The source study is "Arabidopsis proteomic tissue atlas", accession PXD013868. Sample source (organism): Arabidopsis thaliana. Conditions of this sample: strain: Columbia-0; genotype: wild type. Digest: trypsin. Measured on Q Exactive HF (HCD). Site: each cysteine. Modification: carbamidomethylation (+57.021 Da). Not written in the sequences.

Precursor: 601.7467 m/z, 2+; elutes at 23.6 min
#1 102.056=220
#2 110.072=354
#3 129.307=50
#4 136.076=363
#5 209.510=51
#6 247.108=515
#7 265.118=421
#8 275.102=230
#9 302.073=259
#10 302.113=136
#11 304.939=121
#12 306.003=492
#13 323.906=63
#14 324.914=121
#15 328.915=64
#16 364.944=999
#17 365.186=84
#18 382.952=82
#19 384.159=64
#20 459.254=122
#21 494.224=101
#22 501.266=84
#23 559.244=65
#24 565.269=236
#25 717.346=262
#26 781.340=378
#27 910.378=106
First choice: EYESEAEAM(ox)K [0.99]
Modified residues: oxidation on M9; Molecular formula: C49H75N11O22S; Theoretical neutral mass: 1201.4809 Da; Error: -1.7 ppm; Share of listed intensity explained: 41%; Neutral mass: 1201.479 Da
Fragment annotation: 365.186 -> y3, 494.224 -> y4, 565.269 -> y5, 781.340 -> y7, 910.378 -> y8, 501.266 -> y5-CH4SO, 717.346 -> y7-CH4SO, 275.102 -> b2-H2O, 102.056 -> a1, 265.118 -> a2, 136.076 -> Imm-Y